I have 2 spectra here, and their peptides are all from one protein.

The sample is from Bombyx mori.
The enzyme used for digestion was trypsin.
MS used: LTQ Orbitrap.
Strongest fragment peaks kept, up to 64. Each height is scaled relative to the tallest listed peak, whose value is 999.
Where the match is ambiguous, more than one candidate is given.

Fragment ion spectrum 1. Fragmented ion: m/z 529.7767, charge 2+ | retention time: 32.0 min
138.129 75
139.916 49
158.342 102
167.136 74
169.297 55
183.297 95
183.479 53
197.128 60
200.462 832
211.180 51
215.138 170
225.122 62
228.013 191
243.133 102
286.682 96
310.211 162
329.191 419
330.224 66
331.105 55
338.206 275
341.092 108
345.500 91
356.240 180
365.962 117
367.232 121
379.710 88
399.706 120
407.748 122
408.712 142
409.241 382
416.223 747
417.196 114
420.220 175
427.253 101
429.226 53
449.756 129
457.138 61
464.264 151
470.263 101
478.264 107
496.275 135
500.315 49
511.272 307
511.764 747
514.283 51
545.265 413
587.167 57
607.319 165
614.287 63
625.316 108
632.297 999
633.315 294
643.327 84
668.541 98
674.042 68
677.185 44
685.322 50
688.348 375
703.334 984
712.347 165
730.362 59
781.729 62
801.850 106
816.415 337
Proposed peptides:
- Q(deam)LIASESPGR (confidence 0.99)
Annotation:
- 329.191: y3
- 416.223: y4
- 545.265: y5
- 632.297: y6
- 703.334: y7
- 816.415: y8
- 408.712: y8^2
- 243.133: b2
- 427.253: b4
- 514.283: b5
- 643.327: b6
- 730.362: b7
- 614.287: y6-H2O
- 685.322: y7-H2O
- 399.706: y8-H2O^2
- 225.122: b2-H2O
- 338.206: b3-H2O
- 409.241: b4-H2O
- 496.275: b5-H2O
- 625.316: b6-H2O
- 712.347: b7-H2O
- 215.138: a2

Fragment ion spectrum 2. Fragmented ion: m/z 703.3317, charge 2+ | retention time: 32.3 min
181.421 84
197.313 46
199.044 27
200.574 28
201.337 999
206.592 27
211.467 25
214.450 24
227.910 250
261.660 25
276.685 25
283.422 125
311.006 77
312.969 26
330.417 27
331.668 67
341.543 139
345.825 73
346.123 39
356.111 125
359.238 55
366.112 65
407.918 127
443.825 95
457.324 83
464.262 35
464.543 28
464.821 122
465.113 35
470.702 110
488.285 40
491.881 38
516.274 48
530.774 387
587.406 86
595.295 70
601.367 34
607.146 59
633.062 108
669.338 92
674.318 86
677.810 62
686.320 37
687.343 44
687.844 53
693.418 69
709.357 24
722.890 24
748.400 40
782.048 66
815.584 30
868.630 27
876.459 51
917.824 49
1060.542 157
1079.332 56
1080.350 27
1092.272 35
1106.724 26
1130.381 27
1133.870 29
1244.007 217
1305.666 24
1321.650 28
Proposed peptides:
- TDEPSGAM(ox)LEALR (confidence 0.99)
Annotation:
- 359.238: y3
- 488.285: y4
- 601.367: y5
- 748.400: y6
- 876.459: y8
- 1060.542: y10
- 530.774: y10^2
- 595.295: y11^2
- 346.123: b3

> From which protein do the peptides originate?
Peptidoglycan recognition protein (Q9XTN0).

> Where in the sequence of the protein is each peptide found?
TDEPSGAMLEALR (130-142), QLIASESPGR (165-174).

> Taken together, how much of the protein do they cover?
Sequence coverage: 23/196 residues, 12%.